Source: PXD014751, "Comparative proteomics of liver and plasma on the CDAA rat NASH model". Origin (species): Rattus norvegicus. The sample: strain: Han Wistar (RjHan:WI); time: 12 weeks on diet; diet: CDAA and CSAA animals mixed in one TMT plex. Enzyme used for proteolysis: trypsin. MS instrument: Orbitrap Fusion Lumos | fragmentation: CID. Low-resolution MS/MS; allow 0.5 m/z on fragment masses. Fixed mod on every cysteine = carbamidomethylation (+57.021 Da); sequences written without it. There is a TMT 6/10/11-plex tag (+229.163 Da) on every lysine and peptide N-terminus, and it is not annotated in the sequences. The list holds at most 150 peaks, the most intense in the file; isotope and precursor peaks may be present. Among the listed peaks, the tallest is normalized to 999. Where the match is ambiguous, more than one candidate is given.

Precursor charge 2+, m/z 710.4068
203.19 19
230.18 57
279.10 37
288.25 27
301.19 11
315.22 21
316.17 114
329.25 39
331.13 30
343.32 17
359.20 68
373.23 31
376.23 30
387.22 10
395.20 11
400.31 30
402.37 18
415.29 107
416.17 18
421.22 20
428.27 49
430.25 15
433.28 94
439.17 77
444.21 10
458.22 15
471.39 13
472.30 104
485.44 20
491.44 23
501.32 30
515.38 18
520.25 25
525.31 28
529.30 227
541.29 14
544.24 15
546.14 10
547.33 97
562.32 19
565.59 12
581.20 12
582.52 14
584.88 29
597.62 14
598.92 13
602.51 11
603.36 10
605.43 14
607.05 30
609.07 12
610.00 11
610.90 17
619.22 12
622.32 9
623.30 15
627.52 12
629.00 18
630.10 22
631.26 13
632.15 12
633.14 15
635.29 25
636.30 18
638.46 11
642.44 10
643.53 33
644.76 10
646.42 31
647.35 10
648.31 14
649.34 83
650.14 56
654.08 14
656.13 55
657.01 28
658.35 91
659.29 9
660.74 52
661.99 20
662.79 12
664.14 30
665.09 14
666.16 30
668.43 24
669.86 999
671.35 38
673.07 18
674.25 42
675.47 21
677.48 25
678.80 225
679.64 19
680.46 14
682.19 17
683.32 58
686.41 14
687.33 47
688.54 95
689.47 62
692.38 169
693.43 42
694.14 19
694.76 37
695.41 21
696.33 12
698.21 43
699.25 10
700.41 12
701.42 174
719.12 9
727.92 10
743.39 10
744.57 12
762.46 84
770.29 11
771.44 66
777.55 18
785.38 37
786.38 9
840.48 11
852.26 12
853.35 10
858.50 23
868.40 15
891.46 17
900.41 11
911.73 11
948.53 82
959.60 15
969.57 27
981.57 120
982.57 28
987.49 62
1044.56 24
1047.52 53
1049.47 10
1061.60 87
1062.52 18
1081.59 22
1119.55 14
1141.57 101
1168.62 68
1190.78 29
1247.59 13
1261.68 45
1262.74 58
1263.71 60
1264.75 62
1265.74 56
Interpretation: ELGELSEGK
Confidence in the match: 0.99
Could also be: none
Formula: C56[13C]8H108N12[15N]2O21 | Theoretical neutral mass: 1418.8023 Da | Precursor error: -2.3 ppm | Backbone bonds with an ion: 8 of 8 | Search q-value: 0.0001 | Protein match: 15-oxoprostaglandin 13-reductase (Ptgr3, D4A264) | Residues: 166-174 | Measured neutral mass: 1418.799 Da
Ion assignments:
m/z 376.23: y1+
m/z 433.28: y2+
m/z 649.34: y4+
m/z 762.46: y5+
m/z 948.53: y7+
m/z 1061.60: y8+
m/z 472.30: b2+
m/z 529.30: b3+
m/z 658.35: b4+
m/z 771.44: b5+
m/z 858.50: b6+
m/z 987.49: b7+
m/z 415.29: y2-H2O+
m/z 316.17: y4-H2O++
m/z 969.57: b7-H2O+
m/z 331.13: a1+
m/z 501.32: a3+
m/z 701.42: precursor-H2O++
m/z 416.17: y2-H2O+ isotope
m/z 659.29: b4+ isotope
m/z 1062.52: y8+ isotope